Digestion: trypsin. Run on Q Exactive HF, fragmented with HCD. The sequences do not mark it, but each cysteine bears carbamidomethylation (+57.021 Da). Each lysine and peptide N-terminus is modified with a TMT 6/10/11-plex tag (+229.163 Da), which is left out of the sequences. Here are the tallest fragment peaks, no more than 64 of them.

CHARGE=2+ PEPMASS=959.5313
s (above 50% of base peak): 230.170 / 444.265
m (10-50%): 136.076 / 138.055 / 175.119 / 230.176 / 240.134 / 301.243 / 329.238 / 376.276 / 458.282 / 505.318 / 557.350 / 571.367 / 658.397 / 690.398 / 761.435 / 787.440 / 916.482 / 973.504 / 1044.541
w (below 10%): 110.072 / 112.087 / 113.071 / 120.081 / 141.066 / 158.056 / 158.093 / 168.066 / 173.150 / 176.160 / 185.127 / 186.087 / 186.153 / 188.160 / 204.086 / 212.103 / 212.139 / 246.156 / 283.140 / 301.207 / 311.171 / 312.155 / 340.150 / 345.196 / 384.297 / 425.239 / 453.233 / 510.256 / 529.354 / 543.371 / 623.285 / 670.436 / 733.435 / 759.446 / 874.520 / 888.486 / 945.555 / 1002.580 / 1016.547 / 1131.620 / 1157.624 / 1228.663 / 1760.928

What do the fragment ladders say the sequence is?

The neutral mass calculated from the precursor m/z 959.5313 and charge 2+ is 1917.048 Da.

y ladder from the C-terminus, baseline water + proton = 19.018:
y1 376.276: +357.258 = K(+229.16)
y2 505.318: +129.042 = E
y4 690.398: +185.080 = a gap that could be A + N, or G + Q
y5 761.435: +71.037 = A
y6 874.520: +113.085 = L/I
y7 945.555: +71.035 = A
y8 1002.580: +57.025 = G
y9 1131.620: +129.040 = E
Interval from the last y ion to the full peptide (MH+): 786.44 = an unresolved gap

b ions, from the N-terminus, starting at a proton (1.007):
b1 329.238: +328.231 = V with the terminal +229.16
b2 444.265: +115.027 = D
b3 557.350: +113.085 = L/I
b4 658.397: +101.047 = T
b5 787.440: +129.043 = E
b6 916.482: +129.042 = E
b7 973.504: +57.022 = G
b8 1044.541: +71.037 = A
b9 1157.624: +113.083 = L/I
b10 1228.663: +71.039 = A

So far the sequence reads VDLTEEGALA[185.080]EK, with masses in place of the unread parts. L stands for leucine or isoleucine, which have the same mass.

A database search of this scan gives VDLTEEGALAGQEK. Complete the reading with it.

185.080: GQ, 185.080 by calculation
Whole peptide: calculated 1917.046 Da, measured 1917.048.

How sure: very strong
Annotated peaks:
mz,ion
376.276,y1
505.318,y2
690.398,y4
761.435,y5
874.520,y6
945.555,y7
1002.580,y8
1131.620,y9
329.238,b1
444.265,b2
557.350,b3
658.397,b4
787.440,b5
916.482,b6
973.504,b7
1044.541,b8
1157.624,b9
1228.663,b10
301.243,a1
529.354,a3
759.446,a5
888.486,a6
1016.547,a8
158.093,internal-GQ-CO
185.127,internal-AL
186.087,internal-GQ
230.170,whole tag